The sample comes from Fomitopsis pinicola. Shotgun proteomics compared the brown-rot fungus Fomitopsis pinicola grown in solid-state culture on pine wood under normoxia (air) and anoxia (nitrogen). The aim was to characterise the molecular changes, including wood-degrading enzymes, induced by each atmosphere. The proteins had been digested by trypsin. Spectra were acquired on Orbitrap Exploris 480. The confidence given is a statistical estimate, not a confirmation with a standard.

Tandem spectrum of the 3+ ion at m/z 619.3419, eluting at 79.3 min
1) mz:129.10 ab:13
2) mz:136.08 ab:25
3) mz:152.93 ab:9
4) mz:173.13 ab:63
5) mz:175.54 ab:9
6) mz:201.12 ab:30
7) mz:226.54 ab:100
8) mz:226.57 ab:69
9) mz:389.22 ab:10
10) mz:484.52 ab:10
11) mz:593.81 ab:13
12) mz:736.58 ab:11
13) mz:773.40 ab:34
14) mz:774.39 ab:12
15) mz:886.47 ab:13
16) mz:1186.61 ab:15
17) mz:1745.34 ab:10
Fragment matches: {"773.40": "y6", "1186.61": "y9", "593.81": "y9^2", "201.12": "b2", "173.13": "a2", "136.08": "imm. Y"}
Peptide matches:
1. TVISGLVHYIPIEQMR 90%
PTMs: none
Formula: C84H138N22O23S
Calculated mass: 1855.0026 Da
Backbone bonds with an ion: 3 of 15
Protein: tRNA-binding domain-containing protein (FOMPIDRAFT_1111941, S8EQJ2)
Precursor neutral mass: 1855.004 Da
Residues whose order the peaks leave open: T1-V2, I3-V7, H8-I10, P11-R16